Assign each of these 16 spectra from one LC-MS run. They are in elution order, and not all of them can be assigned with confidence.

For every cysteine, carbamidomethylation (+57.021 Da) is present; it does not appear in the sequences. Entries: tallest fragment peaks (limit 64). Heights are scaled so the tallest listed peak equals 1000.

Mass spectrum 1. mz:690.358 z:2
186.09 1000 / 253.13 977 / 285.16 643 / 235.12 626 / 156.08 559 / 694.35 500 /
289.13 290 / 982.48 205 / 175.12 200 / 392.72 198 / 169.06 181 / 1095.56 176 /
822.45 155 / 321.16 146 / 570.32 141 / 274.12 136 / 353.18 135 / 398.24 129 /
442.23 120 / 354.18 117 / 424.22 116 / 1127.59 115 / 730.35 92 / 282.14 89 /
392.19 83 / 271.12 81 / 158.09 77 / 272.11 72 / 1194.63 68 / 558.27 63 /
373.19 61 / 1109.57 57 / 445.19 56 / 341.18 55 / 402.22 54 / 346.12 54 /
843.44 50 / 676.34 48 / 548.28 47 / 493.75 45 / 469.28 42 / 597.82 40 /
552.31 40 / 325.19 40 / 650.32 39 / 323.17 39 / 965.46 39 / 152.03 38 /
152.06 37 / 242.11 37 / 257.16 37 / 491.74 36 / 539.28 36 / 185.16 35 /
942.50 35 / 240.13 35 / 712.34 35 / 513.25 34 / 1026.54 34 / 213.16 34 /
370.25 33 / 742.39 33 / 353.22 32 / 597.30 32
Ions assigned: -
Proposed peptide: none found

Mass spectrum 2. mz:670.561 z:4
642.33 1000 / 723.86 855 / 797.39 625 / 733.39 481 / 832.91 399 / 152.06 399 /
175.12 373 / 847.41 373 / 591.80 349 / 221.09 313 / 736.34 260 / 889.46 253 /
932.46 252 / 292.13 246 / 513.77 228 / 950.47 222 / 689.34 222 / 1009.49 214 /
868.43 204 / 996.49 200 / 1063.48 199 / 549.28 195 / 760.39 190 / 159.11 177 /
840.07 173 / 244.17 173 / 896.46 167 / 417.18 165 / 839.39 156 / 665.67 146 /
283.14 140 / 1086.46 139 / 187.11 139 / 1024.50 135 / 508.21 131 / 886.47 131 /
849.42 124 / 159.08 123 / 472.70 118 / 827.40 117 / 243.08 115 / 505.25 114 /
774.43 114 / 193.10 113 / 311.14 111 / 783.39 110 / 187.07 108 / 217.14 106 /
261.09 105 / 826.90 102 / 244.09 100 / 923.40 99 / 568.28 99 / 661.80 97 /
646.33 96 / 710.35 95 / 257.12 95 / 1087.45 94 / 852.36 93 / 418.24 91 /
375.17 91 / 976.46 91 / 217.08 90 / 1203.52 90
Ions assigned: -
Proposed peptide: none found

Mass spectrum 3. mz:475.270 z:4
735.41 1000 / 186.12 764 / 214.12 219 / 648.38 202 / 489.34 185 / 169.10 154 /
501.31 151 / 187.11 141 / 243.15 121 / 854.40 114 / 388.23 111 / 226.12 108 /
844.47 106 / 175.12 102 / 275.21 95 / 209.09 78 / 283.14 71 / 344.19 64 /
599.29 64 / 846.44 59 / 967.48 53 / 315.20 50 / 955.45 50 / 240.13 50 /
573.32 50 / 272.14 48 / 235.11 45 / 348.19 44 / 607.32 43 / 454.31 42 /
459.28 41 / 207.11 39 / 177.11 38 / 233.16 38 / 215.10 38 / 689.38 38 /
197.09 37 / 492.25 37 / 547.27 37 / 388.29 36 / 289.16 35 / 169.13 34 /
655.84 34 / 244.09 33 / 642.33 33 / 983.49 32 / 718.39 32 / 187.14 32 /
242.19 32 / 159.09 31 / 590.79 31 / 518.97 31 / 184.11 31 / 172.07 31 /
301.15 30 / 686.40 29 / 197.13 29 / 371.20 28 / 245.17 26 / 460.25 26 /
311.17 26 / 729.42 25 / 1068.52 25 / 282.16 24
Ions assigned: -
Proposed peptide: no confident match

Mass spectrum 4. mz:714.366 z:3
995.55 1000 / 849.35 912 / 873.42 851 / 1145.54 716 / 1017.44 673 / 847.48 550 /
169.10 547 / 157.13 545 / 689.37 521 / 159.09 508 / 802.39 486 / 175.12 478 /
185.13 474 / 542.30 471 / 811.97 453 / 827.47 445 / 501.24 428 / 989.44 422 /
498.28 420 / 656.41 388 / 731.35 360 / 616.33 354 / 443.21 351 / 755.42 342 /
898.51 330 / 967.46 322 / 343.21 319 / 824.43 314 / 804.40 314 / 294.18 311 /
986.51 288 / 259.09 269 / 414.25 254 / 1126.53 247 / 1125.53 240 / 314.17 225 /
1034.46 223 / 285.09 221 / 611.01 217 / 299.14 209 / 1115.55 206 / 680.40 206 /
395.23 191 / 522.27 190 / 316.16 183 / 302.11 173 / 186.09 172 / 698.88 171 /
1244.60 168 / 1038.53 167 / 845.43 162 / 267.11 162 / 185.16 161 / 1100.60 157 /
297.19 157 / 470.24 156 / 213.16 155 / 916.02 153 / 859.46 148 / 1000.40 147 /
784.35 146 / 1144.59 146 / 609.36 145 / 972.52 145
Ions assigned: -
Proposed peptide: not identified
A peptide near this m/z would explain some peaks: ANDNYRDPAKPAFATLTFK, charge 3, m/z 714.03; its peaks: 186.09 -> b2, 294.18 -> y2, 395.23 -> y3, 609.36 -> y5, 680.40 -> y6, 827.47 -> y7, 849.35 -> b7, 898.51 -> y8, 995.55 -> y9, 1017.44 -> b9, 1145.54 -> b10

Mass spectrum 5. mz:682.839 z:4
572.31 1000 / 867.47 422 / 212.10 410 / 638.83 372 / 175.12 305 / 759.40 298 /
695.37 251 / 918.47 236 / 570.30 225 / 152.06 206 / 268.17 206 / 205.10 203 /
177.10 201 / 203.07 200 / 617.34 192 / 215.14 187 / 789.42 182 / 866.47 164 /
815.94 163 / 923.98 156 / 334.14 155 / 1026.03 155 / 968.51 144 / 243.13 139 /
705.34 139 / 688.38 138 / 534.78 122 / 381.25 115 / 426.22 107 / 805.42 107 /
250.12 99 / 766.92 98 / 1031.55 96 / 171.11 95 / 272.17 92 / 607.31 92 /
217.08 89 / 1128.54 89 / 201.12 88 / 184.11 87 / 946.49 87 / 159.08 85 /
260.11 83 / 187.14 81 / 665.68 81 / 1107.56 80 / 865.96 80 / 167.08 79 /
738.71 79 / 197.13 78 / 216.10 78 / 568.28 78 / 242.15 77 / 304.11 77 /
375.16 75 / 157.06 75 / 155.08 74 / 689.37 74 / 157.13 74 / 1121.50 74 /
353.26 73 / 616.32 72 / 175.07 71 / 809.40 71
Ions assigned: -
Proposed peptide: no confident match

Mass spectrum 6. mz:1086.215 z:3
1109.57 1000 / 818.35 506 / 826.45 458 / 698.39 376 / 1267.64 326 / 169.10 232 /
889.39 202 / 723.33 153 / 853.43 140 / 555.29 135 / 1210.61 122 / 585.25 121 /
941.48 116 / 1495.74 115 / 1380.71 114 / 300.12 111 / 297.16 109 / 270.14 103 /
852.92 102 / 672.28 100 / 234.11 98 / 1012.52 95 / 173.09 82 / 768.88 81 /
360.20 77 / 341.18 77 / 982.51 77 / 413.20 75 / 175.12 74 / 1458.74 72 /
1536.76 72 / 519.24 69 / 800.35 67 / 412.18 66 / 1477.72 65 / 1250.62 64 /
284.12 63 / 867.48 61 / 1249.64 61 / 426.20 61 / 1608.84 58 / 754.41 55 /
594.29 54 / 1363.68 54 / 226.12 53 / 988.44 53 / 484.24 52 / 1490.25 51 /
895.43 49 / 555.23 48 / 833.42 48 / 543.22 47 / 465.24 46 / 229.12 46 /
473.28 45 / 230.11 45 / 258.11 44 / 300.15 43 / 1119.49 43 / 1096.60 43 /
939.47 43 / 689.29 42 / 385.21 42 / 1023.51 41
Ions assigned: -
Proposed peptide: not identified

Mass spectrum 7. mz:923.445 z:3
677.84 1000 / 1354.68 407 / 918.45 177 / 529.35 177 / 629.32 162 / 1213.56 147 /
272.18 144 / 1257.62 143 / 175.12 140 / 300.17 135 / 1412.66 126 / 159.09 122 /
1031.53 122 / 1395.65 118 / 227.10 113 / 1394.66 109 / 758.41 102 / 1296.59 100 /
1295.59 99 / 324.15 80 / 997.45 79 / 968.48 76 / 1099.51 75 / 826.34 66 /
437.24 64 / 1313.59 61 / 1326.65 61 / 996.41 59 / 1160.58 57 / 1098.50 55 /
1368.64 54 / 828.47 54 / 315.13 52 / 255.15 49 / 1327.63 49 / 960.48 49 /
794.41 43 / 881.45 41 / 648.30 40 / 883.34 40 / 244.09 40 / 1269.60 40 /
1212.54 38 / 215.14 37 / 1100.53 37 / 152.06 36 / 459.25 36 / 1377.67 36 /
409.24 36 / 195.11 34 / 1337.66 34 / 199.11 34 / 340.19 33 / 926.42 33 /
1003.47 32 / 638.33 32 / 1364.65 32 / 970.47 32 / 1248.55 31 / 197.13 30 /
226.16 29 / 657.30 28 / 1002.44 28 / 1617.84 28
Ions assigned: -
Proposed peptide: unidentified

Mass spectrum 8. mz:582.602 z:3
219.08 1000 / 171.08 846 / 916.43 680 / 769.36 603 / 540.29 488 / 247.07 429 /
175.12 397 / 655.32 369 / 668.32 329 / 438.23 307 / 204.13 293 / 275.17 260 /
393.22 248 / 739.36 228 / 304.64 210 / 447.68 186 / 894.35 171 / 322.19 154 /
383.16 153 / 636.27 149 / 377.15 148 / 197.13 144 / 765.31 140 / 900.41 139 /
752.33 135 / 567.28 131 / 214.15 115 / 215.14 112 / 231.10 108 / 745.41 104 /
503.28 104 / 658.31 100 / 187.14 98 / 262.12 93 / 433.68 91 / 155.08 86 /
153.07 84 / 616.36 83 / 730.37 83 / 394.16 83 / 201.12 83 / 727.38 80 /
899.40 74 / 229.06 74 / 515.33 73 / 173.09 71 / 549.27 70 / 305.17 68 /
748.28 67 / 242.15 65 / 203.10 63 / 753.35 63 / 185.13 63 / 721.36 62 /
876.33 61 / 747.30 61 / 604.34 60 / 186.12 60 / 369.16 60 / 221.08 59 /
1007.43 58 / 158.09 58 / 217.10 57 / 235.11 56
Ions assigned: -
Proposed peptide: unidentified
A peptide near this m/z would explain some peaks: DMFNDFAFR, charge 2, m/z 581.75; its peaks: 175.12 -> y1, 247.07 -> b2, 322.19 -> y2, 393.22 -> y3, 540.29 -> y4, 655.32 -> y5, 769.36 -> y6, 916.43 -> y7

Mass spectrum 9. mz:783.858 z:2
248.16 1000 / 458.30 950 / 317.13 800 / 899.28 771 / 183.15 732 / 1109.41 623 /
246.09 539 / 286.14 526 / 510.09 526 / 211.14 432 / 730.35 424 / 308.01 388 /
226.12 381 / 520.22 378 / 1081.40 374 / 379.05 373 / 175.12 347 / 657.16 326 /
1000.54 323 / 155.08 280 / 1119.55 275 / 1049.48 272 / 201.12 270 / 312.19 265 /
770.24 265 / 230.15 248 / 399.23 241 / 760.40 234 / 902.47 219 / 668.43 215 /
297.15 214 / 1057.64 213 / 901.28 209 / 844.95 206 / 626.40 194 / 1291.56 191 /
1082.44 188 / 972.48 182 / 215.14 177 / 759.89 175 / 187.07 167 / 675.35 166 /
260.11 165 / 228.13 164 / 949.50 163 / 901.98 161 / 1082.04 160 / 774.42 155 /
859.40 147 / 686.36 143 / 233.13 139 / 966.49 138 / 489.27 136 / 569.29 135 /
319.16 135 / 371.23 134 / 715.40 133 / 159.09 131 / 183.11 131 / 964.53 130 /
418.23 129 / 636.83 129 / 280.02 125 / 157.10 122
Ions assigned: -
Proposed peptide: unidentified

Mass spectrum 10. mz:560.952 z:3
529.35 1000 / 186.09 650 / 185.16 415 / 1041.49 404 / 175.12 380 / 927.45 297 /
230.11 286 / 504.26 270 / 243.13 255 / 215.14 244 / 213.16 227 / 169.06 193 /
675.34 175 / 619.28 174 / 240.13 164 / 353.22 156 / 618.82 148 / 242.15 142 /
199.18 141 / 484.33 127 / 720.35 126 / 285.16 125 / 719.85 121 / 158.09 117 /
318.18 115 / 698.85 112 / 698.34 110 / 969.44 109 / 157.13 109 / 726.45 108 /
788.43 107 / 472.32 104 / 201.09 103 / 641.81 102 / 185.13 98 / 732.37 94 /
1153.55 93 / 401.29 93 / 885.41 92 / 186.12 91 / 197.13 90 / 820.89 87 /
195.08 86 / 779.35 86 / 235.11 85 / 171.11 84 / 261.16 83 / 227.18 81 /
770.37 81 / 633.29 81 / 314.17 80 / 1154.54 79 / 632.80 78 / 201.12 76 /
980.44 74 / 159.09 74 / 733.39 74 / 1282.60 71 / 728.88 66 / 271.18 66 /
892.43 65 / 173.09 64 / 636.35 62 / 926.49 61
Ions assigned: -
Proposed peptide: none found

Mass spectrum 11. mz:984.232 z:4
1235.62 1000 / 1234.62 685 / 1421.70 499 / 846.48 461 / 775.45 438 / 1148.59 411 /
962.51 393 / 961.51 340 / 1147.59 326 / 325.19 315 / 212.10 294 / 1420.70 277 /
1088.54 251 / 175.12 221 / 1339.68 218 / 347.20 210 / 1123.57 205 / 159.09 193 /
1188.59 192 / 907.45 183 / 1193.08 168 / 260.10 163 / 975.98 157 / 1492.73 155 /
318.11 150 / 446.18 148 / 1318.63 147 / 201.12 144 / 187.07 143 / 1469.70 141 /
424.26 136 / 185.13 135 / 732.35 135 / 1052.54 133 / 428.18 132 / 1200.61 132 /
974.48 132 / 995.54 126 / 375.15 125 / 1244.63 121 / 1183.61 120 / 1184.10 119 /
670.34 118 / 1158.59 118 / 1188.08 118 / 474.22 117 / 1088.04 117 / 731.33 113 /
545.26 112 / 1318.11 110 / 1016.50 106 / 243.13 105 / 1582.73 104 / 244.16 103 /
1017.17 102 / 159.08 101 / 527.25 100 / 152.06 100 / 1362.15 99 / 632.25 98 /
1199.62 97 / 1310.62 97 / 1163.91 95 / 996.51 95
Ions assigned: -
Proposed peptide: unidentified
A peptide near this m/z would explain some peaks: VTGTDAWSWDAPFALTAR, charge 2, m/z 982.98; its peaks: 175.12 -> y1, 201.12 -> b2, 347.20 -> y3, 474.22 -> b5, 545.26 -> b6, 731.33 -> b7, 775.45 -> y7, 846.48 -> y8, 961.51 -> y9, 1147.59 -> y10, 1234.62 -> y11, 1420.70 -> y12

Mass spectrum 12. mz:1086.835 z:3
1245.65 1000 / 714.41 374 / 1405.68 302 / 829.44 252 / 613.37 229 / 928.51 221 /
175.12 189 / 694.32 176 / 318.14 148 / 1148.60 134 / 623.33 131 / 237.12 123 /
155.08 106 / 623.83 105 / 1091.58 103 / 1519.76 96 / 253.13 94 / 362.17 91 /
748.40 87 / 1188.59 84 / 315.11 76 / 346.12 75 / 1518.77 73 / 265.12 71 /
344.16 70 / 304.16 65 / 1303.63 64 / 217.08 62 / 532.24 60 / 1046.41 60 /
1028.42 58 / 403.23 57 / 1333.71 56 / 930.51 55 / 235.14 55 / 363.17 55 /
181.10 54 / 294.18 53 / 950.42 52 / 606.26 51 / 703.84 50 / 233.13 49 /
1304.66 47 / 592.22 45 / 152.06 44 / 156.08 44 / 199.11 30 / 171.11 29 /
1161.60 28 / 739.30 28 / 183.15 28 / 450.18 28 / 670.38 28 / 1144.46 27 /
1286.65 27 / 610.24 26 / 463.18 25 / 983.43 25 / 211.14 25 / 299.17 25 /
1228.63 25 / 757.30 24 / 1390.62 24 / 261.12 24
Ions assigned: -
Proposed peptide: none found
A peptide near this m/z would explain some peaks: TYSEEFMGTPYTFNALCPGYVDTPIVER, charge 3, m/z 1086.50; its peaks: 175.12 -> y1, 265.12 -> b2, 304.16 -> y2, 403.23 -> y3, 610.24 -> b5, 613.37 -> y5, 714.41 -> y6, 829.44 -> y7, 928.51 -> y8, 1046.41 -> b9, 1091.58 -> y9, 1245.65 -> y11, 1405.68 -> y12, 1518.77 -> y13

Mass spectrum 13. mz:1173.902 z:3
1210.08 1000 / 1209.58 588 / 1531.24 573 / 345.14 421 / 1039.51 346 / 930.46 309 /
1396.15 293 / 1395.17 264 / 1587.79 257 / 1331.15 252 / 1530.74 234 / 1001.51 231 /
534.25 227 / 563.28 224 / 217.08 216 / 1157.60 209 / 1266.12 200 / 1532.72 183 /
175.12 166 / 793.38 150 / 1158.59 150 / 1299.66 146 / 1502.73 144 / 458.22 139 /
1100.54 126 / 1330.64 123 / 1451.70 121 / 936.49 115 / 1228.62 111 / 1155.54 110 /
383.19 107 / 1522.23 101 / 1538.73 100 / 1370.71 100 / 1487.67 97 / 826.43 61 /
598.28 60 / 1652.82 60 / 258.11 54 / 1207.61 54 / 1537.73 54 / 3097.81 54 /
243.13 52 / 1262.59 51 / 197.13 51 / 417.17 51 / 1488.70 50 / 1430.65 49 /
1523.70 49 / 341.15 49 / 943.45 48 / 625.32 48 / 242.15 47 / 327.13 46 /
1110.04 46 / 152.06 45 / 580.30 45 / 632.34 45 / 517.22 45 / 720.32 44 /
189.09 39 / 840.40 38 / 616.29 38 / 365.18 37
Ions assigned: -
Proposed peptide: unidentified

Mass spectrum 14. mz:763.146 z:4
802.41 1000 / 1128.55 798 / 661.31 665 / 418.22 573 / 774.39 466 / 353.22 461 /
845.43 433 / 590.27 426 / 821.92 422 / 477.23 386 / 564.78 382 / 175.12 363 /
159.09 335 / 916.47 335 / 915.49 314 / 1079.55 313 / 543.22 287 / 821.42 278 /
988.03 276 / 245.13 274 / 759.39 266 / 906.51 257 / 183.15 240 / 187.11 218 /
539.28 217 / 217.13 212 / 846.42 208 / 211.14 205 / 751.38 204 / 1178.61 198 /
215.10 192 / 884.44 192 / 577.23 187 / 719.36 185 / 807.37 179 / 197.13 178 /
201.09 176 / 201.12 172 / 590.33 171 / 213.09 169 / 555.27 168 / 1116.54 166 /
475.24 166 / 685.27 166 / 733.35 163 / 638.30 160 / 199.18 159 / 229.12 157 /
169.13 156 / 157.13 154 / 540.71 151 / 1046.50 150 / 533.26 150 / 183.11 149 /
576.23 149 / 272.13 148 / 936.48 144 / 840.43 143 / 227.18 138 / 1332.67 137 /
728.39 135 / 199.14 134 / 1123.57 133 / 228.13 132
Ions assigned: -
Proposed peptide: not identified
A peptide near this m/z would explain some peaks: GSEVGAHILSGAVLDPCGLDALIPDWKEK, charge 4, m/z 762.64; its peaks: 590.33 -> y4, 751.38 -> b8, 802.41 -> y6, 915.49 -> y7, 1079.55 -> b12, 1178.61 -> b13

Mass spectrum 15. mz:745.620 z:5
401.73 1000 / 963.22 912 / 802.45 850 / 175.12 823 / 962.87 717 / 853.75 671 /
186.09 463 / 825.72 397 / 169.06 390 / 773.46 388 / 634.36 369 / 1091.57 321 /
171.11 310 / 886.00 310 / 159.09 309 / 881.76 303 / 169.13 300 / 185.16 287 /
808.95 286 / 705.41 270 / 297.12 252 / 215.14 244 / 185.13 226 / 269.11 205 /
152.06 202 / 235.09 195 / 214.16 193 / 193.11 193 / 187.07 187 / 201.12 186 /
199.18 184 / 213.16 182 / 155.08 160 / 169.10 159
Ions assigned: 175.12 -> y1 +R, 634.36 -> y6, 705.41 -> y7 +A, 802.45 -> y8 +P, 401.73 -> y8(2+), 186.09 -> b2 +GQ, 169.06 -> b2-NH3, 297.12 -> b3-NH3
Proposed peptide: GQQLAELVIKPDDLPEIRRPLVAAEAVPAGGFVVR (toss-up)

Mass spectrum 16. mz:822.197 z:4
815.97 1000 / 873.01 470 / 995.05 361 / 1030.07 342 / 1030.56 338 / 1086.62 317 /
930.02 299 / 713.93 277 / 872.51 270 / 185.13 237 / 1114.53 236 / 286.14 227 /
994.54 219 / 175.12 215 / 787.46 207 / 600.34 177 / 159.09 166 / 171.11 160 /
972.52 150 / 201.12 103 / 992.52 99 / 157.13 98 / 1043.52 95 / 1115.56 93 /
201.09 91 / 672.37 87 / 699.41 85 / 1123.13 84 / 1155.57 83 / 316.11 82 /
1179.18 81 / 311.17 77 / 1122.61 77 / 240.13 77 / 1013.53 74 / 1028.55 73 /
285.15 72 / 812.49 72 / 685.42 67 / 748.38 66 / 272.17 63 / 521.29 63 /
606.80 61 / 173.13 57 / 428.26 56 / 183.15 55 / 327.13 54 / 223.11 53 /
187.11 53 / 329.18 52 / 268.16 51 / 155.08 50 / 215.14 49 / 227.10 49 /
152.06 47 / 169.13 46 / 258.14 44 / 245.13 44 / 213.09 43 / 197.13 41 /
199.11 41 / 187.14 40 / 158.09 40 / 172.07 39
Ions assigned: 175.12 -> y1 +R, 713.93 -> y13(2+), 787.46 -> y14(2+) +F, 815.97 -> y15(2+) +G, 872.51 -> y16(2+) +I, 930.02 -> y17(2+) +D, 994.54 -> y18(2+) +E, 1030.07 -> y19(2+) +A, 1086.62 -> y20(2+) +I, 172.07 -> b2 +NG, 285.15 -> b3 +I, 158.09 -> y1-NH3, 600.34 -> y11-NH3(2+), 157.13 -> int(IA-CO), 171.11 -> int(GI), 185.13 -> int(IA), 201.09 -> int(AE), 245.13 -> int(FP), 286.14 -> int(DIG), 316.11 -> int(AED), 873.01 -> y16(2+)+i, 995.05 -> y18(2+)+i
Proposed peptide: NGIASTDAQALAIAEDIGFPLVIRPSYVLGGR selected as M+1 (very likely)
Matched intensity: 61%

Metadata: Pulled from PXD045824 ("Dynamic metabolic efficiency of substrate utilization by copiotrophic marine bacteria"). Organisms in this study: Alteromonas macleodii and Ruegeria pomeroyi DSS-3. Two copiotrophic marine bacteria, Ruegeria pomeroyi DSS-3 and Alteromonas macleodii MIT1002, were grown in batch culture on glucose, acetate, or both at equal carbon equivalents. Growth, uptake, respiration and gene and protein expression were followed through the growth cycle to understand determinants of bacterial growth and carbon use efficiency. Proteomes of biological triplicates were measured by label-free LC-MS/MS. Enzyme used for proteolysis: trypsin. Acquisition instrument: Orbitrap Fusion.